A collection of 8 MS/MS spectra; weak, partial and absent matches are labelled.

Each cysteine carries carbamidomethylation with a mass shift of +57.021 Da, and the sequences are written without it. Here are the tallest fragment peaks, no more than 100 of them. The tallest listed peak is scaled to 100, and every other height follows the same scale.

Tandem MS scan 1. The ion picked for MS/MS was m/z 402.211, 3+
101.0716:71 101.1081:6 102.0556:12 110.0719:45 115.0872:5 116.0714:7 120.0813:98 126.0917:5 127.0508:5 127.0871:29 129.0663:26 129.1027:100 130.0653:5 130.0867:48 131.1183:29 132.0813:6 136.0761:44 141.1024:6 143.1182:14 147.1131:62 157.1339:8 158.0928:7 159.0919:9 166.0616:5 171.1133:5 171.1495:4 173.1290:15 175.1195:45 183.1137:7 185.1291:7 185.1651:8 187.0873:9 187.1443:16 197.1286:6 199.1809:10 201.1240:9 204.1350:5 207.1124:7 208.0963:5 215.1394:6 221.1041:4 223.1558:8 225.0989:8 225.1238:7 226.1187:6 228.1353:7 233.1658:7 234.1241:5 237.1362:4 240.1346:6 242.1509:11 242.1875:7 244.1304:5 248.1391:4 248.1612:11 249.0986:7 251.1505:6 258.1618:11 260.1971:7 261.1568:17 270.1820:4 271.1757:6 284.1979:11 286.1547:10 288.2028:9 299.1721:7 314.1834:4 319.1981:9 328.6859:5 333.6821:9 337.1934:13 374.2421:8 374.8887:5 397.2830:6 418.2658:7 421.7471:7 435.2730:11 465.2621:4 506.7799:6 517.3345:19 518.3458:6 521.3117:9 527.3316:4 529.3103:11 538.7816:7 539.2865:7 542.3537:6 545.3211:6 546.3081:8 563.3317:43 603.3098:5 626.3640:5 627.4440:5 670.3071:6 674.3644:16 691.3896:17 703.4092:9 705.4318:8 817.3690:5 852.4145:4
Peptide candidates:
#1 GAM[+15.9949]SHALNFIK (very strong)
Modifications: oxidation on M3; Share of listed intensity explained: 42%; Protein match: Villin-1 (VIL1, P09327)
Fragment ions: {"a2": 101.07, "imm K": 101.11, "imm H": 110.07, "imm F": 120.08, "b2": 129.07, "y1-H2O": 129.10, "y1-NH3": 130.09, "y1": 147.11, "y3²⁺": 204.14, "y2-H2O": 242.19, "y2": 260.20, "y4²⁺": 261.16, "internal ALN": 299.17, "y7²⁺": 421.75, "y8²⁺": 465.26, "y9-CH4SO²⁺": 506.78, "y4": 521.31, "y9²⁺": 538.78, "y9²⁺ iso1": 539.29, "y6": 705.43}

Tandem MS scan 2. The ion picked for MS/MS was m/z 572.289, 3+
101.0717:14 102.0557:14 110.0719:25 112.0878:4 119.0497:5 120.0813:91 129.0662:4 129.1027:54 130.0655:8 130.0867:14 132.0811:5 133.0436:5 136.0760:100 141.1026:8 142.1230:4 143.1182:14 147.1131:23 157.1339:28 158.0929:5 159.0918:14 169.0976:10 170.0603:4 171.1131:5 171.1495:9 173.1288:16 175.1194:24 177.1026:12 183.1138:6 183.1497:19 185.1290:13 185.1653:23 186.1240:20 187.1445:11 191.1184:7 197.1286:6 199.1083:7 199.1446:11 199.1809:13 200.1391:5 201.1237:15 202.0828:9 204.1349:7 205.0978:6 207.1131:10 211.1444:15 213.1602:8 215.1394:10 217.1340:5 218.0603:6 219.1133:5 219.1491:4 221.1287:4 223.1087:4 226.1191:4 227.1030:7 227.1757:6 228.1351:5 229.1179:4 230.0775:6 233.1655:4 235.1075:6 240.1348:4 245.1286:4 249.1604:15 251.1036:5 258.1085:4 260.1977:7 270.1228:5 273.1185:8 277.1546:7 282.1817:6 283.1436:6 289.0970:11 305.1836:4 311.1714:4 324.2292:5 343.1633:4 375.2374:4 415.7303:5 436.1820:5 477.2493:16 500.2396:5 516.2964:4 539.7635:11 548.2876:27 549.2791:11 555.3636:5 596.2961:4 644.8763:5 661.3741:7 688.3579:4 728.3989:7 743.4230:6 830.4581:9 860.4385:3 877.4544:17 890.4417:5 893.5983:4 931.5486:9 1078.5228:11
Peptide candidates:
#1 LYSNAYLNDLAGCIK (very strong)
Modifications: only the fixed ones; Share of listed intensity explained: 28%; Protein match: Aldehyde dehydrogenase 1A1 (ALDH1A1, P00352)
Fragment ions: {"y1-H2O": 129.10, "y1-NH3": 130.09, "imm C(cam)": 133.04, "imm Y": 136.08, "y1": 147.11, "a2": 249.16, "y2": 260.20, "internal SNA": 273.12, "b2": 277.15, "internal AGC": 289.10, "internal LND": 343.16, "internal YSNA": 436.18, "y4": 477.25, "y5": 548.29, "y6": 661.37, "y8": 890.44}

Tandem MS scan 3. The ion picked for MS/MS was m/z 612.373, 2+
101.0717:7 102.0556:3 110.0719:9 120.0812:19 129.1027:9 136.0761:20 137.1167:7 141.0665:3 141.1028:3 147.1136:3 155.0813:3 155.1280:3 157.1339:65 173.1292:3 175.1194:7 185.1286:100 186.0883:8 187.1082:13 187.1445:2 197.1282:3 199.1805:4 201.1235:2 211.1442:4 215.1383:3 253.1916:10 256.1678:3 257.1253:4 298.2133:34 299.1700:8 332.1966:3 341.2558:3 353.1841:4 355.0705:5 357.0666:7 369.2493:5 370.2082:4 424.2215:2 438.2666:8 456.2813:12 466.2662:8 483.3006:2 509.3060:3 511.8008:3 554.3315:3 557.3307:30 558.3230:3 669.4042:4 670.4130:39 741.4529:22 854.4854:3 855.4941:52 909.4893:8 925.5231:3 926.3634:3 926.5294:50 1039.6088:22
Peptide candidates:
#1 ALLWARLPAGR (moderate)
Fragment ions: {"a2": 157.13, "y1": 175.12, "b2": 185.13, "internal LP": 211.14, "b3": 298.21, "y9-NH3²⁺": 511.80, "y6": 669.40, "y8-NH3": 909.49, "y8": 926.53, "y9": 1039.61}

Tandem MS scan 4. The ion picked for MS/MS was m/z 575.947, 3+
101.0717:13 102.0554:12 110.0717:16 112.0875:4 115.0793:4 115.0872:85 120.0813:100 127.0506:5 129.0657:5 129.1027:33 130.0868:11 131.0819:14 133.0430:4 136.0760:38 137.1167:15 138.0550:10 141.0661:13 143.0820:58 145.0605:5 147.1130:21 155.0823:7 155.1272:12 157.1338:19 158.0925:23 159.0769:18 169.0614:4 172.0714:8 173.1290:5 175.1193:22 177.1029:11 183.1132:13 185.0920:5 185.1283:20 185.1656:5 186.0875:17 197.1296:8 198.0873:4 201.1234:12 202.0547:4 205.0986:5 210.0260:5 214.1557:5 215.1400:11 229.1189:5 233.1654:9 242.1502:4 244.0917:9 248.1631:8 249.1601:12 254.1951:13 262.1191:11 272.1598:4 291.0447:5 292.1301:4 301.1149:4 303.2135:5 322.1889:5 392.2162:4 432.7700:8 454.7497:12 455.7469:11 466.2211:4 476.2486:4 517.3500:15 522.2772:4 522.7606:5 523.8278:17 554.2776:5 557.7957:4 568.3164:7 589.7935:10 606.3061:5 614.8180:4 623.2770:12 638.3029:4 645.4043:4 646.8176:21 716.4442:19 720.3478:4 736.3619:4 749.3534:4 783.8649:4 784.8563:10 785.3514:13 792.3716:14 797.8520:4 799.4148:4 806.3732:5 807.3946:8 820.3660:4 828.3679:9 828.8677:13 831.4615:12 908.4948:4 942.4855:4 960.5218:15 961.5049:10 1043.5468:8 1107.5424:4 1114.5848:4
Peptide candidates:
#1 AASGFNAM[+15.9949]EDAQTLRK (very strong)
Modifications: oxidation on M8; Share of listed intensity explained: 44%; Protein match: Annexin A4 (ANXA4, P09525)
Fragment ions: {"imm Q": 101.07, "imm E": 102.06, "imm R-NH3": 112.09, "a2": 115.09, "imm F": 120.08, "y1-H2O": 129.10, "y1-NH3": 130.09, "b2": 143.08, "y1": 147.11, "internal SGF": 292.13, "y2": 303.21, "y4": 517.35, "y9-CH4SO²⁺": 522.28, "y9²⁺": 554.28, "y10-CH4SO²⁺": 557.80, "y10²⁺": 589.79, "y11-CH4SO²⁺": 614.82, "y11-NH3²⁺": 638.30, "y5": 645.40, "y11²⁺": 646.82, "y6": 716.44, "y12²⁺": 720.35, "y14-NH3²⁺": 783.86, "y14²⁺": 792.37, "y7": 831.46, "y8-H2O": 942.49, "y8": 960.52, "y9-CH4SO": 1043.55, "y9": 1107.54, "y10-CH4SO": 1114.58}

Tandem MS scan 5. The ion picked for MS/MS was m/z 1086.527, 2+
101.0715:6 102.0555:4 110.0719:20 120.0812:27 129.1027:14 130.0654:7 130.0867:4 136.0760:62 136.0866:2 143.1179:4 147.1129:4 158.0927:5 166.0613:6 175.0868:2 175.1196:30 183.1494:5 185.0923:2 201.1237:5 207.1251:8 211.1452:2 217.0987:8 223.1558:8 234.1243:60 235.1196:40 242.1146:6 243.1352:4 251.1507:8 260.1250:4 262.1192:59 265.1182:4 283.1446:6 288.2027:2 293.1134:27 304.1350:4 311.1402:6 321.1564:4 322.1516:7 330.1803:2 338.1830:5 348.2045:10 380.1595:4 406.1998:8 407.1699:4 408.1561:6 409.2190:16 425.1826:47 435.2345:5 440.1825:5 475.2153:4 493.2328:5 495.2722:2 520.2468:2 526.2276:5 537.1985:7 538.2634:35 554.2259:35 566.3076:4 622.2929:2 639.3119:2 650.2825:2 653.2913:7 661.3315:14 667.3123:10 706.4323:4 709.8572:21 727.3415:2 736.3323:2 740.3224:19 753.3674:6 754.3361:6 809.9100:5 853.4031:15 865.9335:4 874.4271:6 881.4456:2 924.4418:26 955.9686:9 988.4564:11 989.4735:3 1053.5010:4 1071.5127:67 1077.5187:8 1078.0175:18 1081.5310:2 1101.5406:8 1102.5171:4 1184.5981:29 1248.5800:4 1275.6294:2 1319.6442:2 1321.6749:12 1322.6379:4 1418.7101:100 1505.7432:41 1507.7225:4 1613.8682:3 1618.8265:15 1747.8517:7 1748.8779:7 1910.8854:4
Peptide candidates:
#1 NFYELSPHIFALSDEAYR (very strong)
Modifications: none; Share of listed intensity explained: 87%; Protein match: Unconventional myosin-Ib (MYO1B, O43795)
Fragment ions: {"imm E": 102.06, "imm H": 110.07, "imm F": 120.08, "imm Y": 136.08, "y1-NH3": 158.09, "y1": 175.12, "internal SP": 185.09, "internal LS": 201.12, "internal PH-CO": 207.13, "internal HI-CO": 223.16, "a2": 234.12, "internal PH": 235.12, "internal EL": 243.14, "internal HI": 251.15, "b2": 262.12, "internal YE-CO": 265.12, "internal FY-CO": 283.14, "internal YE": 293.11, "internal FY": 311.14, "y2-NH3": 321.16, "internal SPH": 322.15, "y2": 338.18, "internal PHI": 348.20, "internal YEL": 406.20, "b3-H2O": 407.17, "b3-NH3": 408.16, "y3": 409.22, "b3": 425.18, "internal LSPH": 435.23, "internal FYE": 440.18, "internal YELS": 493.23, "internal PHIF": 495.27, "y4-H2O": 520.25, "a4": 526.23, "b4-NH3": 537.20, "y4": 538.26, "b4": 554.23, "internal PHIFA": 566.31, "a5": 639.31, "b5-NH3": 650.28, "y5": 653.29, "y11²⁺": 661.33, "b5": 667.31, "y12²⁺": 709.86, "b6-H2O": 736.33, "y6": 740.32, "y13²⁺": 753.37, "b6": 754.34, "y14²⁺": 809.91, "y7": 853.40, "y15-NH3²⁺": 865.93, "y8": 924.44, "y16²⁺": 955.97, "b8": 988.46, "y9-H2O": 1053.50, "y9": 1071.51, "precursor-H2O²⁺": 1077.52, "precursor-NH3²⁺": 1078.02, "b9": 1101.54, "y10": 1184.60, "b11": 1319.64, "y12": 1418.71, "y13": 1505.74, "y14": 1618.83, "y15": 1747.85}

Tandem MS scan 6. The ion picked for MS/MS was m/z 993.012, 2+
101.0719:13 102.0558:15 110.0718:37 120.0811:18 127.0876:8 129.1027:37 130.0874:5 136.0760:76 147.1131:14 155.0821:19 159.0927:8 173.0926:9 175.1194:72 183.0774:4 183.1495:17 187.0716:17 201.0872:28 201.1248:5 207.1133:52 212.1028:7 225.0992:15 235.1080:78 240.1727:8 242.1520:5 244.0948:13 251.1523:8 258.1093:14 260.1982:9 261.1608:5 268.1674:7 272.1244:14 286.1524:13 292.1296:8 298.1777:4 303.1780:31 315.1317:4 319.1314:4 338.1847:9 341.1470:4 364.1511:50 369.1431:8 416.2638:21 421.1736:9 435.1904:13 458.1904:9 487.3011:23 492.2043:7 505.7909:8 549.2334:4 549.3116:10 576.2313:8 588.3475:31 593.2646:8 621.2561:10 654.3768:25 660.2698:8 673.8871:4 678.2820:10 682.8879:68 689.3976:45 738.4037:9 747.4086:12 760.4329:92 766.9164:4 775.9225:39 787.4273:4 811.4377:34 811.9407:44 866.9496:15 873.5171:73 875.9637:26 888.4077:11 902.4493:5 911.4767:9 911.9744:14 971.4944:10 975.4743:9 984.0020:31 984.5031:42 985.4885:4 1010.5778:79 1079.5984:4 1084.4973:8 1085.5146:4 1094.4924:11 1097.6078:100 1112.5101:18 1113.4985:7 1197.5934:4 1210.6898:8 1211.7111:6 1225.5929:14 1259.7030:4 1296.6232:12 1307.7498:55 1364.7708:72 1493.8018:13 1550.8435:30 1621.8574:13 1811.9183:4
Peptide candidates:
#1 YAEAGEGPISHLATTALQR (very strong)
Modifications: none; Share of listed intensity explained: 88%; Protein match: Microsomal triglyceride transfer protein large subunit (MTTP, P55157)
Fragment ions: {"imm Q": 101.07, "imm E": 102.06, "imm H": 110.07, "internal GP-CO": 127.09, "imm Y": 136.08, "internal GP": 155.08, "internal AT": 173.09, "y1": 175.12, "internal AE-H2O": 183.08, "internal GE": 187.07, "internal AE": 201.09, "internal IS": 201.12, "a2": 207.11, "internal SH": 225.10, "b2": 235.11, "internal LQ": 242.15, "internal GEG": 244.09, "internal HL": 251.15, "internal EAG": 258.11, "internal GPI": 268.17, "internal AEA": 272.12, "y2-NH3": 286.15, "internal PIS": 298.18, "y2": 303.18, "internal AGEG": 315.13, "internal ISH": 338.18, "internal GEGP": 341.15, "b3": 364.15, "y3": 416.26, "b4": 435.19, "y4": 487.30, "b5": 492.20, "y9²⁺": 505.79, "y10²⁺": 549.31, "y5": 588.35, "b6": 621.26, "y12²⁺": 654.38, "b7-H2O": 660.27, "y13-H2O²⁺": 673.89, "b7": 678.28, "y13²⁺": 682.89, "y6": 689.40, "y14-H2O²⁺": 738.40, "y14²⁺": 747.41, "y7": 760.43, "y15-H2O²⁺": 766.92, "y15²⁺": 775.92, "y16²⁺": 811.44, "y16²⁺ iso1": 811.94, "y17-H2O²⁺": 866.95, "y8": 873.52, "y17²⁺": 875.96, "b9": 888.41, "y18²⁺": 911.48, "y18²⁺ iso1": 911.97, "precursor-H2O²⁺": 984.00, "precursor-NH3²⁺": 984.50, "y9": 1010.58, "y10-H2O": 1079.60, "b11-H2O": 1094.49, "y10": 1097.61, "b11": 1112.51, "a12": 1197.59, "y11": 1210.69, "b12": 1225.59, "b13": 1296.62, "y12": 1307.75, "y13": 1364.77, "y14": 1493.80, "y15": 1550.84, "y16": 1621.86}

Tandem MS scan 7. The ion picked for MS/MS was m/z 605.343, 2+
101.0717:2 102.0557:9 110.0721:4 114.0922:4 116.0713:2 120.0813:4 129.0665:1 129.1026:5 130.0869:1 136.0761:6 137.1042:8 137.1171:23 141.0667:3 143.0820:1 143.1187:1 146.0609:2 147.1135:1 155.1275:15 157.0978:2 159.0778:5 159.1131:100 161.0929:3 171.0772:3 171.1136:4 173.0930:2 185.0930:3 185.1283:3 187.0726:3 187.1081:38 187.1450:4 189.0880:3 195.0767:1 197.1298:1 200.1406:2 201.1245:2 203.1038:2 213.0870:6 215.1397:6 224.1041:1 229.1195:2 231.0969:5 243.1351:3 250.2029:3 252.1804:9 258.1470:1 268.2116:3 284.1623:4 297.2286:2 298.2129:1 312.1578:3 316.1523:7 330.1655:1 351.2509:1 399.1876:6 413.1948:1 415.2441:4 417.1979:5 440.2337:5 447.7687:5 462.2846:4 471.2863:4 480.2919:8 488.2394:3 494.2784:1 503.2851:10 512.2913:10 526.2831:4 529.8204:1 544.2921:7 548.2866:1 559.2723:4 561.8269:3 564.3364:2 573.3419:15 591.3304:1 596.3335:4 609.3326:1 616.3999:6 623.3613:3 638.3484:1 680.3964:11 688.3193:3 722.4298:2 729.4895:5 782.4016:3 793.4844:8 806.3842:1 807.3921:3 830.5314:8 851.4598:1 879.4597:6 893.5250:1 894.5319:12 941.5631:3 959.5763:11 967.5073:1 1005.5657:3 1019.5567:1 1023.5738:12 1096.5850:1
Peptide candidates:
#1 VSEIAQPGRPR (weak)
Fragment ions: {"imm Q": 101.07, "imm E": 102.06, "a2": 159.11, "b2": 187.11, "internal SEI-H2O": 312.16, "b3": 316.15, "internal SEI": 330.17, "y8²⁺": 447.77, "y9-H2O²⁺": 503.29, "y9²⁺": 512.29, "precursor-H2O²⁺": 596.33, "b8": 782.40, "y8": 894.53, "y9-H2O": 1005.57, "y9": 1023.57}

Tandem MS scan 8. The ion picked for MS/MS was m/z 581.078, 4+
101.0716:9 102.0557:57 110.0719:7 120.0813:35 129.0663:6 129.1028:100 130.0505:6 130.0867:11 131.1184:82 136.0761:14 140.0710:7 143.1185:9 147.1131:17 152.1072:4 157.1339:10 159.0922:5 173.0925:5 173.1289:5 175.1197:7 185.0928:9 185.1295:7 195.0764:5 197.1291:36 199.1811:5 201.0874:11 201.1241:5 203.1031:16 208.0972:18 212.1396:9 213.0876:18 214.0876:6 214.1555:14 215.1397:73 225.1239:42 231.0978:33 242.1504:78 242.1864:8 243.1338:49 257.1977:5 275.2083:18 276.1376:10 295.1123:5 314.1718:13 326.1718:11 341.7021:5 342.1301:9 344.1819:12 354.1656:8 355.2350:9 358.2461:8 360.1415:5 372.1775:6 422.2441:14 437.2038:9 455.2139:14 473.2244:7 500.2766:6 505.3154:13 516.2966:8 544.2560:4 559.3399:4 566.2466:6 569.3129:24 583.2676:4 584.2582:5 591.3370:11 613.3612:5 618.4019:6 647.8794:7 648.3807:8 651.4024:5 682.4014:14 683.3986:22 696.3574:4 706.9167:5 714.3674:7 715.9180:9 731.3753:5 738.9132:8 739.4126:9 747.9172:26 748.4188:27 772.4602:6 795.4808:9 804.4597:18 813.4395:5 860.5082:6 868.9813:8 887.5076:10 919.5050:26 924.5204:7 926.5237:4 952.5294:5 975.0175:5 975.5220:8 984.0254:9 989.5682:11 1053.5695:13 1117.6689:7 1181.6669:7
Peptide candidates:
#1 LQLETEIEALKEELLFM[+15.9949]KK (strong)
Modifications: oxidation on M17; Share of listed intensity explained: 59%; Protein match: Keratin, type I cytoskeletal 18 (KRT18, P05783)
Fragment ions: {"imm Q": 101.07, "imm E": 102.06, "imm F": 120.08, "y1-H2O": 129.10, "y1-NH3": 130.09, "y1": 147.11, "a2": 214.16, "b2-NH3": 225.12, "b2": 242.15, "y2-H2O": 257.20, "y2": 275.21, "internal IEA": 314.17, "internal LET-H2O": 326.17, "y5²⁺": 341.70, "internal ETE-H2O": 342.13, "internal LET": 344.18, "internal EIE-H2O": 354.17, "b3": 355.24, "y3-CH4SO": 358.25, "internal ETE": 360.14, "internal EIE": 372.18, "y3": 422.24, "internal LETE": 473.22, "internal LKEE": 500.28, "y4-CH4SO": 505.32, "y9-CH4SO²⁺": 559.34, "y4": 569.31, "y9²⁺": 591.34, "y5-CH4SO": 618.40, "y10²⁺": 647.88, "y10²⁺ iso1": 648.38, "y5": 682.40, "y11²⁺": 683.40, "b6-H2O": 696.36, "b6": 714.37, "y12-CH4SO²⁺": 715.92, "y12-H2O²⁺": 738.91, "y12-H2O²⁺ iso1": 739.41, "y12²⁺": 747.92, "y12²⁺ iso1": 748.42, "y13-CH4SO²⁺": 772.46, "y6": 795.48, "y13²⁺": 804.46, "y14²⁺": 868.98, "y15-CH4SO²⁺": 887.51, "y15²⁺": 919.51, "y7": 924.52, "y16-H2O²⁺": 975.02, "y16-NH3²⁺": 975.52, "y16²⁺": 984.03, "y8-CH4SO": 989.57, "y8": 1053.57, "y9-CH4SO": 1117.67, "y9": 1181.67}

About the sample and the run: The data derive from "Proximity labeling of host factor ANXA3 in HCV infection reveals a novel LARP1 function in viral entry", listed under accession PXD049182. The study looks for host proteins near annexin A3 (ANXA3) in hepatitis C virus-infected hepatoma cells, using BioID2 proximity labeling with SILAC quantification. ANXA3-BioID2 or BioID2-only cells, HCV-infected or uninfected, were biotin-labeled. Experimental condition: organism: Homo sapiens; hepatitis C virus; strain: Huh7.5; material: cell lysate streptavidin pull-down; extract: biotinylated proteins, streptavidin enrichment, in-gel trypsin digest. The digesting enzyme was trypsin. How were the spectra acquired? On Q Exactive, using HCD.